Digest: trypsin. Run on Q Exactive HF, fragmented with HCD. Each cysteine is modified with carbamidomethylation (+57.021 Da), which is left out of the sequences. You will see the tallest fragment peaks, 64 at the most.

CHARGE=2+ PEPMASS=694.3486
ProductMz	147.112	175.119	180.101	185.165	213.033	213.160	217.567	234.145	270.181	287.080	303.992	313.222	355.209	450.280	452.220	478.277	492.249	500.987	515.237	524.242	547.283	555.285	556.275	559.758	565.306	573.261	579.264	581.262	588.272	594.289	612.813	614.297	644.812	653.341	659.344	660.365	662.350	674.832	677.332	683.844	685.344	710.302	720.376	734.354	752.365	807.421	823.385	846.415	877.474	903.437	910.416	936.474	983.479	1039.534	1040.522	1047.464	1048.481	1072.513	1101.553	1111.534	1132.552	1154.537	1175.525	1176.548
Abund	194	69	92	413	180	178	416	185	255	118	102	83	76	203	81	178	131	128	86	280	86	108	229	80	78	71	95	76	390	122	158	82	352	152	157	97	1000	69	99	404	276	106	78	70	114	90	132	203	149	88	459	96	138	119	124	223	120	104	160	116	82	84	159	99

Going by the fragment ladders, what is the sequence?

With m/z 694.3486 and charge 2+, the precursor has a neutral mass of 1386.683 Da.

y series read C-terminus first; origin at water plus a proton (19.018):
y1 147.112: +128.094 = K
y2 234.145: +87.033 = S
y4 452.220: +218.075 = a gap (could be A + M(+15.99), or M + S, in either order)
y5 581.262: +129.042 = E
y6 710.302: +129.040 = E
y7 823.385: +113.083 = L/I
y8 910.416: +87.031 = S
y9 1047.464: +137.048 = H
y(n) 1175.525: +128.061 = a gap (could be Q, or A + G, in either order)
Gap between the last y ion and the whole peptide (MH+): 212.16 = a gap (could be L/I + V, in either order)

b fragments, read from the N-terminus, starting with one proton (1.007):
b2 213.160: +212.153 = a gap (could be L/I + V, in either order)
b3 270.181: +57.021 = G
b5 478.277: +208.096 = a gap (could be A + H, in either order)
b6 565.306: +87.029 = S
b8 807.421: +242.115 = a gap (could be E + L/I, or N + Q, in either order)
b9 936.474: +129.053 = E
b11 1154.537: +218.063 = a gap (could be A + M(+15.99), or M + S, in either order)
What is left from the last b ion to MH+ less water: 215.14 = a gap (could be K + S, in either order)

The complement of y 1047.464 lies 71.05 from b 270.181: A

These steps get as far as [gap 212.153]GAHSLEE[gap 218.063]SK, leaving the gaps open. Read L as L or I.

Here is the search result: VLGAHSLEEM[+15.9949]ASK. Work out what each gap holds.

212.153: VL, 212.152 by calculation
218.063: M[+15.9949]A, 218.073 by calculation
Its calculated mass is 1386.681 Da, and the precursor gives 1386.683.

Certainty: 0.99
Peak identities:
ion	m/z
precursor-CH4SO²⁺	662.350
y8	910.416
a2	185.165
y11²⁺	588.272
y12²⁺	644.812
y9²⁺	524.242
precursor-H2O²⁺	685.344
b3	270.181
y11-CH4SO²⁺	556.275
y9	1047.464
a5	450.280
y8-CH4SO	846.415
y1	147.112
y2	234.145
b2	213.160
b5	478.277
y11	1175.525
y12-CH4SO²⁺	612.813
y9-CH4SO	983.479
y7	823.385
y11-CH4SO	1111.534
y6	710.302
b9	936.474
y11-H2O²⁺	579.264
b8	807.421
y9-H2O²⁺	515.237
b11	1154.537
y4	452.220
y10²⁺	559.758
b6	565.306
y5	581.262